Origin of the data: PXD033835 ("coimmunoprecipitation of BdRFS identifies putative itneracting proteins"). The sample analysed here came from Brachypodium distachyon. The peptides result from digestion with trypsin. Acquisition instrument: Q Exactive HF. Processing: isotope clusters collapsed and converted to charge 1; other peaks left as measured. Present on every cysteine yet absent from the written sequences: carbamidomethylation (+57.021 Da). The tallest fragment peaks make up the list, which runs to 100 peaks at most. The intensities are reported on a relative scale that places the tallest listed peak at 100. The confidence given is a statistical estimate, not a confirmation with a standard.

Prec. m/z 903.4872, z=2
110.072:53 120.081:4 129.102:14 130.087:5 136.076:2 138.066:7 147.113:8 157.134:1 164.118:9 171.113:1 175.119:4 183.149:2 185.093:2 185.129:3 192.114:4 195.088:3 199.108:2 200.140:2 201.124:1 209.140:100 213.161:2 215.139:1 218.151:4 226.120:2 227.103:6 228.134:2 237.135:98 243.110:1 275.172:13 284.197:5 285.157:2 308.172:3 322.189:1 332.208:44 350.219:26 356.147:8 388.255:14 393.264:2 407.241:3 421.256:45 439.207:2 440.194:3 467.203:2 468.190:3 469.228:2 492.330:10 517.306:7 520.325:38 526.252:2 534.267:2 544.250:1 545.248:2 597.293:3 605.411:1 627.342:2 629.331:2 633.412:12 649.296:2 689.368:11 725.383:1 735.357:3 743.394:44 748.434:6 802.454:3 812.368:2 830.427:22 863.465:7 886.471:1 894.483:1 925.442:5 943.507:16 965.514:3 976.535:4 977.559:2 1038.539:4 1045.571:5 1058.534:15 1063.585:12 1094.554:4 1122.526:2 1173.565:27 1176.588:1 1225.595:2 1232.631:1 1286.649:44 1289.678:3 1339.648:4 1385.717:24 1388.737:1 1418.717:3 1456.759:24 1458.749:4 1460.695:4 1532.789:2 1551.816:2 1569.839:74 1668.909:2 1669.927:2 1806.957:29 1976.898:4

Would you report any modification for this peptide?
No reportable modification.

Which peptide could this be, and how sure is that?
HVLAVLDDLSPEELGAK - 0.99

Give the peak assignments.
a2 = 209.140; b2 = 237.135; y15 = 1569.839; imm(H) = 110.072; b4 = 421.256; y7 = 743.394; y12 = 1286.649; b3-18 = 332.208; b5 = 520.325; y11 = 1173.565; b3 = 350.219; y14 = 1456.759; y13 = 1385.717; y8 = 830.427; y9 = 943.507; y10 = 1058.534; y4 = 388.255; y1-18 = 129.102; y3 = 275.172; b10 = 1063.585; b6 = 633.412; a5 = 492.330; int(PEE) = 356.147; y1 = 147.113; b8 = 863.465; b7 = 748.434; int(PE) = 227.103; int(VLA) = 284.197; b10-18 = 1045.571; y1-17 = 130.087; y2 = 218.151; b13 = 1418.717; b12 = 1289.678; int(LA) = 185.129; y16 M+1 = 1669.927; int(VL) = 213.161; a4 = 393.264; int(PEEL) = 469.228; y16 = 1668.909; y15-18 = 1551.816; int(PEELG) = 526.252; int(PE-28) = 199.108; int(SP) = 185.093; y2-18 = 200.140; parent-18^2 = 894.483; y7-18 = 725.383; y2-17 = 201.124; a6 = 605.411; int(AV) = 171.113; int(LA-28) = 157.134

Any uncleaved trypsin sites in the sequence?
None were missed.